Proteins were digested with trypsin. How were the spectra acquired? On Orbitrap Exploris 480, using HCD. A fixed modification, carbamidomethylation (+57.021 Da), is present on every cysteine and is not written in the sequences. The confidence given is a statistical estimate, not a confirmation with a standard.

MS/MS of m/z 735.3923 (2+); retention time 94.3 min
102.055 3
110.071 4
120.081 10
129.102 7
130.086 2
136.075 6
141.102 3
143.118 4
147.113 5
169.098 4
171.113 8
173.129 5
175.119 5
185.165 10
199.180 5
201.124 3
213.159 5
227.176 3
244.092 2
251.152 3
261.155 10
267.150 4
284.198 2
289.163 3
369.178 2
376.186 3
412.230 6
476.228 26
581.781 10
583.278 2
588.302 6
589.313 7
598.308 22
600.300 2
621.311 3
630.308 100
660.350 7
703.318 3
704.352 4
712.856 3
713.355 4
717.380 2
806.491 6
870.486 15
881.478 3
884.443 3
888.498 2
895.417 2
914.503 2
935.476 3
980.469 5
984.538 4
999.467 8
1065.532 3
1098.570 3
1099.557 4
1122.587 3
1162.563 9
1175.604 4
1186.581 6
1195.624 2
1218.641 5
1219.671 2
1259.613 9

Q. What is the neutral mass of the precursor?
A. Computed: 1468.770 Da. Method: (m/z − 1.00728) × 2.

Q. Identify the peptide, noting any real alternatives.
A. VALSDNPLAIPGM[+15.9949]R
Confidence: 0.99
Alternatives: nothing close

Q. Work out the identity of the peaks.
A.
y4 476.228
y8 870.486
b2 171.113
y6 660.350
y5 589.313
y8-CH4SO 806.491
y4-CH4SO 412.230
y11 1186.581
y1 175.119
y10 1099.557
y9 984.538
a2 143.118
y11-CH4SO 1122.587
b9 881.478
b3 284.198
b6-NH3 583.278
b6 600.300
Probably mixed in: LVPPGIMM[+15.9949]QIDGGK (2+), giving y1 147.113, b2 213.159, y3 261.155, y4 376.186, y11 1162.563, y12 1259.613